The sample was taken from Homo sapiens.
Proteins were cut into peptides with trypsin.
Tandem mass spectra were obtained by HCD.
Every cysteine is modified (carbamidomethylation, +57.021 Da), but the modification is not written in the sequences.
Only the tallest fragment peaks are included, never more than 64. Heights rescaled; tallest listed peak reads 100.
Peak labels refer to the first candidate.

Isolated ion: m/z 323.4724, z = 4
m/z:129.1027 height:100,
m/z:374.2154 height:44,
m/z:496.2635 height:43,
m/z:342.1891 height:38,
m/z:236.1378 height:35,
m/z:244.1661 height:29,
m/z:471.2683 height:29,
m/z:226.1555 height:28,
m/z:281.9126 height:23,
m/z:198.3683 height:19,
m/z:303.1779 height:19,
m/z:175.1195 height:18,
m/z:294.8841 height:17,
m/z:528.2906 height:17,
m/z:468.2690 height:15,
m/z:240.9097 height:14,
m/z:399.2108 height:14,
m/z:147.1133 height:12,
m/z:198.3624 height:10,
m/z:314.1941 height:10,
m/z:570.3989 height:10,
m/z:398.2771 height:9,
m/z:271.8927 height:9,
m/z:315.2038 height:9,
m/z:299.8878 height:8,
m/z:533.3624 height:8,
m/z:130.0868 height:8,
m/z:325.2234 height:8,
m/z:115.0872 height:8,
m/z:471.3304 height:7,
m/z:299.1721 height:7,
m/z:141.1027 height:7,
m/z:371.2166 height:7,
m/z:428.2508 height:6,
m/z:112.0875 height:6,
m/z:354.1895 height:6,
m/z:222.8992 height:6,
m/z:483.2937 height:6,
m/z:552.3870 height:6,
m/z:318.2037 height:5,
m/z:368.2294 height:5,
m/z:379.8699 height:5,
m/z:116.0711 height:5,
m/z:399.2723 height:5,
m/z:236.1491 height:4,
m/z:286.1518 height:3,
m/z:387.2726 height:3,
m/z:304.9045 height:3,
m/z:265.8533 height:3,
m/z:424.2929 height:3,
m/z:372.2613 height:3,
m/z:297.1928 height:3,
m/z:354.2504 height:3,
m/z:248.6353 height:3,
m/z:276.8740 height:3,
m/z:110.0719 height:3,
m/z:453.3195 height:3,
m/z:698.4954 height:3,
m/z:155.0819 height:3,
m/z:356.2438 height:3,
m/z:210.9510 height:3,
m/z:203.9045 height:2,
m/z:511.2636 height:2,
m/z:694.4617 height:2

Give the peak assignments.
y1+ +K 147.1133
y2+ +P 244.1661
y3+ +K 372.2613
y4+ +V 471.3304
y5+ +V 570.3989
y6+ +K 698.4954
y7++ +P 398.2771
y7+++ 265.8533
y10++ +AAK 533.3624
b2+ +PK 226.1555
b3+ +A 297.1928
b4+ +A 368.2294
y1-H2O+ 129.1027
y1-NH3+ 130.0868
y3-H2O+ 354.2504
y4-H2O+ 453.3195

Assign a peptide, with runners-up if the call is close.
PKAAKPKVVKPK
How sure: very high, 99%
Other candidates: none close

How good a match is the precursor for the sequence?
theoretical_mz=323.4710; error=+4.5 ppm.

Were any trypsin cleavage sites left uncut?
The sequence shows 2: after K2 and K7.